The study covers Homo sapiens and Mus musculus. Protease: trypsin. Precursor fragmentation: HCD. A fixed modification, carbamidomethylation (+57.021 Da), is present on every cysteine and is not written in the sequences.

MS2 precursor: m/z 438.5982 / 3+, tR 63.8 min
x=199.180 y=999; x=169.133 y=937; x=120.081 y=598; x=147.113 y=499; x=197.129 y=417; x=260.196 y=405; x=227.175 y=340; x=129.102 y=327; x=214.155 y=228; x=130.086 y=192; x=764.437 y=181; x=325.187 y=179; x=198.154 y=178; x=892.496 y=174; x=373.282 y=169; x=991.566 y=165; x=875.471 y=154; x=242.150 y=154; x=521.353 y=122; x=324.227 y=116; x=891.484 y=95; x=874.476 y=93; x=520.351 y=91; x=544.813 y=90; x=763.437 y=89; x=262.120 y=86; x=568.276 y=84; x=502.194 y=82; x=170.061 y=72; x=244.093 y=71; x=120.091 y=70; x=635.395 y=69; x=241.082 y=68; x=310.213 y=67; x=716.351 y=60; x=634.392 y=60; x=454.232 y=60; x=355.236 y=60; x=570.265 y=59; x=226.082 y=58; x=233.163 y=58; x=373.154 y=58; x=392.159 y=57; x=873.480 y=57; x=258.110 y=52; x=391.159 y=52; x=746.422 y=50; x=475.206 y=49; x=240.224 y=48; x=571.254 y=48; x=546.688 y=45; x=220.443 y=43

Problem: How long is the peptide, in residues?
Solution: It contains 11 residues.

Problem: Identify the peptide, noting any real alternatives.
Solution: LLPVQENFLLK - 0.99

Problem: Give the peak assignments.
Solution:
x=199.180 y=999 a2; x=169.133 y=937 internal-PV-CO; x=120.081 y=598 imm(F); x=147.113 y=499 y1; x=197.129 y=417 internal-PV; x=260.196 y=405 y2; x=227.175 y=340 b2; x=129.102 y=327 y1-H2O; x=214.155 y=228 none; x=130.086 y=192 y1-NH3; x=764.437 y=181 none; x=325.187 y=179 internal-PVQ; x=198.154 y=178 none; x=892.496 y=174 none; x=373.282 y=169 y3; x=991.566 y=165 none; x=875.471 y=154 none; x=242.150 y=154 none; x=521.353 y=122 none; x=324.227 y=116 b3; x=891.484 y=95 y7; x=874.476 y=93 y7-NH3; x=520.351 y=91 y4; x=544.813 y=90 none; x=763.437 y=89 y6; x=262.120 y=86 internal-NF; x=568.276 y=84 internal-PVQEN; x=502.194 y=82 none; x=170.061 y=72 none; x=244.093 y=71 internal-EN; x=120.091 y=70 none; x=635.395 y=69 none; x=241.082 y=68 none; x=310.213 y=67 internal-LPV; x=716.351 y=60 none; x=634.392 y=60 y5; x=454.232 y=60 internal-PVQE; x=355.236 y=60 none; x=570.265 y=59 none; x=226.082 y=58 internal-EN-H2O; x=233.163 y=58 none; x=373.154 y=58 none; x=392.159 y=57 none; x=873.480 y=57 y7-H2O; x=258.110 y=52 internal-QE; x=391.159 y=52 internal-ENF; x=746.422 y=50 none; x=475.206 y=49 none; x=240.224 y=48 none; x=571.254 y=48 none; x=546.688 y=45 none; x=220.443 y=43 none

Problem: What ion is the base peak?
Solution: The signal at m/z 199.180 is annotated a2: the first 2 residues (LL), charge 1+, minus CO.

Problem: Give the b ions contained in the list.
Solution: b2 and b3.

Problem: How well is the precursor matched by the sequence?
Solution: Theoretical m/z = 438.5991, thus error = -2.1 ppm.

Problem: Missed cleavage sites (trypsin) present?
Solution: Zero.